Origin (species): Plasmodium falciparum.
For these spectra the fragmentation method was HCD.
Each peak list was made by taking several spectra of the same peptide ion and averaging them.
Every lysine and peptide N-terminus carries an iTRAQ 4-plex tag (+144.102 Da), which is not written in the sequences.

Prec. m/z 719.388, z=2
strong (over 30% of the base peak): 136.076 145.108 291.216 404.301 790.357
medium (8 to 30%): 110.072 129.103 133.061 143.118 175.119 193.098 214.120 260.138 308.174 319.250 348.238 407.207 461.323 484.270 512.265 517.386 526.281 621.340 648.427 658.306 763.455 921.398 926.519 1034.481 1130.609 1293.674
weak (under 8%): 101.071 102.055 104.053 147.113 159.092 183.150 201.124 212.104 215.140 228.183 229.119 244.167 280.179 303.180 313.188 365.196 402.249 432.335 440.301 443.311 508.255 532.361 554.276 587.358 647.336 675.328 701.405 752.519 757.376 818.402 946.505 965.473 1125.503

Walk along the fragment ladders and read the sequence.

The neutral mass of the precursor (m/z 719.388, 2+) is 1436.761 Da.

Here is the y series, read from the C-terminus and starting from water plus a proton (19.018):
y1 291.216: +272.198 = K(+144.10)
y2 404.301: +113.085 = L/I
y3 517.386: +113.085 = L/I
y4 648.427: +131.041 = M
y5 763.455: +115.028 = D
y6 926.519: +163.064 = Y
y8 1130.609: +204.090 = a mass that would fit F + G
Final y -> MH+: 307.16 = Y with the terminal +144.10

b series (read from the N-terminus; start 1.007, a proton):
b1 308.174: +307.167 = Y with the terminal +144.10
b2 365.196: +57.022 = G
b3 512.265: +147.069 = F
b4 675.328: +163.063 = Y
b5 790.357: +115.029 = D
b6 921.398: +131.041 = M
b7 1034.481: +113.083 = L/I
What is left from the last b ion to MH+ less water: 385.28 = a mass that would fit K(+144.10) + L/I

The peptide YGFYDMLLK is the match, with a theoretical mass of 1436.762 Da. Telling L from I takes more than these masses.

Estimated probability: 99%
Peak labels: 104.05 -> immonium M, 136.08 -> immonium Y, 145.11 -> cleaved tag, 280.18 -> a1, 291.22 -> y1, 308.17 -> b1, 365.20 -> b2, 404.30 -> y2, 484.27 -> a3, 512.27 -> b3, 517.39 -> y3, 647.34 -> a4, 648.43 -> y4, 675.33 -> b4, 763.46 -> y5, 790.36 -> b5, 921.40 -> b6, 926.52 -> y6, 1034.48 -> b7, 1130.61 -> y8